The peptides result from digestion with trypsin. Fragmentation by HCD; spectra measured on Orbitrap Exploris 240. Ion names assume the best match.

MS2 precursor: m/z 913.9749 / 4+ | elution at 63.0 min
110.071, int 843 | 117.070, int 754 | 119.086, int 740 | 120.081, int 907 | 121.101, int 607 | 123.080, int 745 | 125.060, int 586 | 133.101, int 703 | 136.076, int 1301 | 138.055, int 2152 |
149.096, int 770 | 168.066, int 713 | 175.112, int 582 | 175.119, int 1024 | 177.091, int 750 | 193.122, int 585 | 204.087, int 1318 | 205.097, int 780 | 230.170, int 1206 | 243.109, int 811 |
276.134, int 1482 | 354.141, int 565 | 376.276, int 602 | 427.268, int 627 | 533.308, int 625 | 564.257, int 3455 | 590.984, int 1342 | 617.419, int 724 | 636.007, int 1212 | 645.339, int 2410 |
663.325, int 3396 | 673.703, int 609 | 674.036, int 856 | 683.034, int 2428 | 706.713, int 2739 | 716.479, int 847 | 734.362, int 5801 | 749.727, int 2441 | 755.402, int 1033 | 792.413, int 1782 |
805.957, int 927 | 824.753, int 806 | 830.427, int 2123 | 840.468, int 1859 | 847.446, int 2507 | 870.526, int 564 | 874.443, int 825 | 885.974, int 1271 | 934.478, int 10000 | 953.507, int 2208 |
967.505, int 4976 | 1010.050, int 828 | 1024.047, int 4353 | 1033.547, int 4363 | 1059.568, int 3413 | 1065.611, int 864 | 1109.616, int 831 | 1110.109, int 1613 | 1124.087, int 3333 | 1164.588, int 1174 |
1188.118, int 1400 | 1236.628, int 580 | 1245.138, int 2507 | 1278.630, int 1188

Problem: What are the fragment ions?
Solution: 934.478 y9, 734.362 y7, 967.505 b11(2+), 1033.547 y10, 1024.047 b12(2+), 564.257 y5, 1059.568 b13(2+), 663.325 y6, 1124.087 b14(2+), 706.713 b13(3+), 847.446 y8, 1245.138 b16(2+), 749.727 b14(3+), 683.034 b12(3+), 645.339 b11(3+), 830.427 b16(3+), 792.413 b15(3+), 1188.118 b15(2+), 590.984 b10(3+), 136.076 imm Y, 885.974 b10(2+), 230.170 intact tag, 1278.630 y12, 1164.588 y11, 175.119 y1, 805.957 b9(2+), 120.081 imm F, 1065.611 b5, 716.479 b2, 110.071 imm H, 243.109 internal-QN, 427.268 b3(2+), 533.308 b5(2+), 1236.628 b16-17(2+)

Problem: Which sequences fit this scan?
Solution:
1) [TMT6plex]-K[TMT6plex]EHPDRFIEC[Carbamidomethyl]YIAEQNMVSIAVGC[Carbamidomethyl]ATR [0.99]

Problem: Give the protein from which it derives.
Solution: Transketolase (Tkt, P40142), residues 353 to 379.

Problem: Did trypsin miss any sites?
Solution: 2 skipped, after K1 and R6.